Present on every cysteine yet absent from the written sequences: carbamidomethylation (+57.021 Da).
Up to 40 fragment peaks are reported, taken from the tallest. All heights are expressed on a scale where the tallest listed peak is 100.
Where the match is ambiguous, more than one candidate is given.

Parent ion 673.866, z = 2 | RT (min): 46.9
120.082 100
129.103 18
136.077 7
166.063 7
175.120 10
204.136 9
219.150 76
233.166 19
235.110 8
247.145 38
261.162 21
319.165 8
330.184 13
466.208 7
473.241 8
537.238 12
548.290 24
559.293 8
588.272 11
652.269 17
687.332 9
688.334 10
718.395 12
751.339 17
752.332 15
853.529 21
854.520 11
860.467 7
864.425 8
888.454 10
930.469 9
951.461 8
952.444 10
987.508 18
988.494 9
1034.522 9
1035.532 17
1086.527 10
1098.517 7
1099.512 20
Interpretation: FLVGPDGIPIM[Dioxidation]R (very likely)
Modifications: dioxidation on M11
Calculated mass: 1345.7064 Da
Intensity explained: 32%
Bonds covered: 6 of 11
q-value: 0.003
Protein match: Glutathione peroxidase 3 (GPX3, P22352)
Residues: 186-197
Taxon: Homo sapiens
Precursor neutral mass: 1345.717 Da
Matched peaks: immonium F at 120.082 | y1 at 175.120 | a2 at 233.166 | b2 at 261.162 | y4 at 548.290 | y6 at 718.395 | y8 at 930.469 | y9 at 987.508

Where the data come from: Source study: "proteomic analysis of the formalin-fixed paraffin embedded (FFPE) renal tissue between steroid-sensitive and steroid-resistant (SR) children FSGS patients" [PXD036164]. Organism of origin: Homo sapiens. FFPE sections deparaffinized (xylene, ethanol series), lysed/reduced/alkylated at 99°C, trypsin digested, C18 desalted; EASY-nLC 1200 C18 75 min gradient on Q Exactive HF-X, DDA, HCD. Experimental condition: material: kidney biopsy, formalin-fixed paraffin-embedded; clinical group: focal segmental glomerulosclerosis (children). The enzyme used for digestion was trypsin. Acquired with HCD fragmentation.